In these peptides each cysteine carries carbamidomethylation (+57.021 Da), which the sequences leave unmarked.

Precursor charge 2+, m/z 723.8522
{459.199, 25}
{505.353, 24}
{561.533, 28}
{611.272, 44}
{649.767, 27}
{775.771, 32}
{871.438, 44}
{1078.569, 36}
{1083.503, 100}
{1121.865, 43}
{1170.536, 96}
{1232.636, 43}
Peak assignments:
y(5)+ 611.272
y(7)+ 871.438
y(9)+ 1083.503
y(10)+ 1170.536
Hits:
* YLSPDFLSDFSR, very likely
Molecular formula: C67H95N15O21
Mass error: +4.9 ppm
Bonds covered: 4 of 11
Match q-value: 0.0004
Order not shown by the fragments: Y1-L2, P4-D5, F6-L7, S8-R12

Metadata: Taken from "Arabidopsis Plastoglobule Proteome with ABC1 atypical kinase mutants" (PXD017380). Sample from Arabidopsis thaliana. Experimental condition: strain: Col-0; time: 2.5 weeks growth; medium: soil, 16 hour photoperiod. The peptides come from proteins digested with trypsin. The data come from Q Exactive.